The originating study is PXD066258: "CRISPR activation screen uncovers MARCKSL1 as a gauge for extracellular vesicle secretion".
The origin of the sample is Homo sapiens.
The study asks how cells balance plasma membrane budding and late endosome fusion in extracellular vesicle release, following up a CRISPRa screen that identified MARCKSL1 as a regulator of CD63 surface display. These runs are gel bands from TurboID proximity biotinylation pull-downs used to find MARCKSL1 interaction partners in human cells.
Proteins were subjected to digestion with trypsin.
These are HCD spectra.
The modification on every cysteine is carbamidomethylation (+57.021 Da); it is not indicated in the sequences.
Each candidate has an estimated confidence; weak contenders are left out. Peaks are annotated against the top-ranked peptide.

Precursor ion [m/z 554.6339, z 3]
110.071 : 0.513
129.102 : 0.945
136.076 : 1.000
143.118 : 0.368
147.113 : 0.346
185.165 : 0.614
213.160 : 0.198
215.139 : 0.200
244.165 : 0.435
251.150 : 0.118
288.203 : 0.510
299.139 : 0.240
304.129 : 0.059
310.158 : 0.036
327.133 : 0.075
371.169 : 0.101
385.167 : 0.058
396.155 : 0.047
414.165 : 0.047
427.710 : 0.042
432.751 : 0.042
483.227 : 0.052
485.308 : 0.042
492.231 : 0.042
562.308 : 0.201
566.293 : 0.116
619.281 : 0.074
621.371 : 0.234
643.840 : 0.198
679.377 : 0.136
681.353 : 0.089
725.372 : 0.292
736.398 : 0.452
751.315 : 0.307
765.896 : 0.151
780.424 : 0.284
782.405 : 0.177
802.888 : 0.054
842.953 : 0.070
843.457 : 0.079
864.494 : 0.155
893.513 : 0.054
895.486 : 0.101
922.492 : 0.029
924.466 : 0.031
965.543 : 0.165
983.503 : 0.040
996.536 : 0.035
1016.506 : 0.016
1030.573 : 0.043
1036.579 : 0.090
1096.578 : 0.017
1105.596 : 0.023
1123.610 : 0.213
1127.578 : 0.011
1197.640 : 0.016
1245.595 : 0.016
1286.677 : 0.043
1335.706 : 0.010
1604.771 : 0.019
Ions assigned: 621.371 -> y(5) | 736.398 -> y(6) +N[Deamidated] | 864.494 -> y(7) +K | 432.751 -> y(7)^2+ | 965.543 -> y(8) +T | 1036.579 -> y(9) +A | 1123.610 -> y(10) +S | 562.308 -> y(10)^2+ | 1286.677 -> y(11) +Y | 643.840 -> y(11)^2+ | 725.372 -> y(12)^2+ +Y | 213.160 -> b(2) +VL | 1105.596 -> y(10)-18 | 185.165 -> a(2) | 396.155 -> internal-YYS-18 | 414.165 -> internal-YYS | 136.076 -> imm. Y
What it could be:
1) VLYYSATKN[Deamidated]GILYR, probability 98%
Mods: deamidation on N9; Calculated monoisotopic mass: 1660.8825 Da; Bond coverage: 8 of 13; Protein: DNA (cytosine-5)-methyltransferase 1 (DNMT1, P26358); Protein positions: 921-934; Protein's organism: Homo sapiens; Measured neutral mass: 1660.880 Da